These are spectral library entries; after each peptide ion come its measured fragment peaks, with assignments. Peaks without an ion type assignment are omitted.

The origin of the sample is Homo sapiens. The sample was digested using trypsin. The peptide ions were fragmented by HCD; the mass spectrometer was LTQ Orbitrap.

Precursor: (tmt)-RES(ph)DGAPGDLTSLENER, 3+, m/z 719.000
175.118 307 y1
230.170 318 whole tag
270.108 289 PGD internal
292.671 379 b3-H3PO4(2+)
350.185 646 b4-H3PO4(2+)
378.696 608 b5-H3PO4(2+)
399.172 393 b4(2+)
414.214 512 b6-H3PO4(2+)
427.684 999 b5(2+)
462.740 110 b7-H3PO4(2+)
463.201 811 b6(2+)
548.763 542 b9-H3PO4(2+)
558.271 111 y10-H2O(2+)
597.751 326 b9(2+)
686.335 555 prec-H3PO4(3+)
747.362 492 y6
827.418 131 b6-H3PO4
848.408 543 y7
961.493 646 y8
1076.524 174 y9
1133.541 121 y10
1134.536 125 y10+i
1230.596 970 y11
Conf.: 99%

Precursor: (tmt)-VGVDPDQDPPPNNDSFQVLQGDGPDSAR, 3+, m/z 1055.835
120.080 17 imm(F)
175.119 84 y1
195.113 32 PP internal
213.087 36 DP internal
230.171 85 whole tag
246.155 20 y2
301.243 37 a1
309.156 28 PPN internal
329.239 87 b1
333.188 225 y3
386.259 47 b2
406.208 44 PPPN internal
441.172 36 PNND internal
456.174 66 DPDQ internal
457.333 46 a3
485.328 129 b3
520.251 35 PPPNN internal
538.226 85 PPNND internal
545.266 54 y5
585.262 33 y6-NH3
600.355 999 b4
602.289 667 y6
635.278 99 PPPNND internal
717.321 55 y7
757.315 19 y8-NH3
774.336 286 y8
812.434 188 b6
884.384 30 y9-H2O
885.371 86 y9-NH3
902.395 197 y9
940.494 92 b7
958.938 34 y18(2+)
998.956 67 y19-NH3(2+)
1007.465 254 y19(2+)
1015.480 311 y10
1037.506 83 b8-H2O
1047.481 46 y20-NH3(2+)
1114.547 139 y11
1152.562 54 b9
1225.585 17 y12-NH3
1242.606 79 y12
1389.669 19 y13
1476.702 43 y14
Conf.: 99%

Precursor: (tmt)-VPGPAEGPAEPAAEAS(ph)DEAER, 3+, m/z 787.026
102.055 88 imm(E)
141.102 185 PA-CO internal
155.081 144 PG internal
169.097 290 PA internal
175.119 153 y1
201.087 170 AE internal
226.118 129 GPA internal
230.170 241 whole tag
240.134 115 PAA internal
252.134 41 PGP internal
258.108 42 AEG internal
298.139 208 PAE internal
301.243 101 a1
323.171 105 PGPA internal
329.238 566 b1
355.161 162 GPAE internal
369.176 75 AEPA internal
452.215 130 PGPAE internal
483.311 244 b3
504.240 188 y4
509.234 136 PGPAEG internal
564.250 188 y11-H3PO4(2+)
613.239 87 y11(2+)
619.268 79 y5
623.403 94 a5
651.402 271 b5
688.288 76 y6-H3PO4
759.326 308 y7-H3PO4
780.444 353 b6
837.466 741 b7
888.368 149 y8-H3PO4
959.405 299 y9-H3PO4
1030.441 162 y10-H3PO4
1127.494 999 y11-H3PO4
1134.596 204 b10
1225.465 157 y11
Conf.: 99%